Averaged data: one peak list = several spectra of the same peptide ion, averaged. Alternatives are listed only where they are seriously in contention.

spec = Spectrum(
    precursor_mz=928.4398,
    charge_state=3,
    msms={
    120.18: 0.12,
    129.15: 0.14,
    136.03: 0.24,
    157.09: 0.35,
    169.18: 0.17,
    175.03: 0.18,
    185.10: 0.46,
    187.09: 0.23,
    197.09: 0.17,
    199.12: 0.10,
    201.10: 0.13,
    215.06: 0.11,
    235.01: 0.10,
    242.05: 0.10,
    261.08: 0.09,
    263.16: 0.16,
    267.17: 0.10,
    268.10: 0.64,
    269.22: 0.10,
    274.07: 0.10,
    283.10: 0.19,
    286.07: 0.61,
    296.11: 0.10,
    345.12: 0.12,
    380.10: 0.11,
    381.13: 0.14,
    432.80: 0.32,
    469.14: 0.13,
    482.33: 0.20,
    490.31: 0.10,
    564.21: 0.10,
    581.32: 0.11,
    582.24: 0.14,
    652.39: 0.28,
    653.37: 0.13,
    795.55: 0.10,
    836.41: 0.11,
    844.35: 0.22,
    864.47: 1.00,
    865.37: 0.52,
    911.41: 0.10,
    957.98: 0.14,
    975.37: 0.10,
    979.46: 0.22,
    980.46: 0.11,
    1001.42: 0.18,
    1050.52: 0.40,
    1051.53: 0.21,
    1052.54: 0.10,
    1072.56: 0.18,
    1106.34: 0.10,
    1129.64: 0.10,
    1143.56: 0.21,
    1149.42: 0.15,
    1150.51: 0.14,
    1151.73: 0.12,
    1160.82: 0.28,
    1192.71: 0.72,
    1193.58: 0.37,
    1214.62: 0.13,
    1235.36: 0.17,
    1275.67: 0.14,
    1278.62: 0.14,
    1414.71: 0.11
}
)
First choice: AITLPGQ(+0.98)GEIMDMM(+15.99)EVADPDAVHAVR
Match confidence: 45%
Other contenders: AITLPGQ(+0.98)GEIMDM(+15.99)MEVADPDAVHAVR 45%; AITLPGQ(+0.98)GEIM(+15.99)DMMEVADPDAVHAVR 10%
Positional isomers that this scan does not fully resolve.
Ions assigned, assuming the first: 175.03: y1, 274.07: y2, 345.12: y3, 482.33: y4, 581.32: y5, 652.39: y6, 864.47: y8, 432.80: y8^2, 979.46: y9, 490.31: y9^2, 1050.52: y10, 1278.62: y12, 836.41: y15^2, 1192.71: y22^2, 185.10: b2, 286.07: b3, 268.10: b3-18, 381.13: b4-18, 157.09: a2 or y1-18, 653.37: y6 iso1, 865.37: y8 iso1, 980.46: y9 iso1

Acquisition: Derived from Zea mays. Tandem mass spectra were obtained by HCD. The fragment scans are low resolution (about ±0.5 m/z).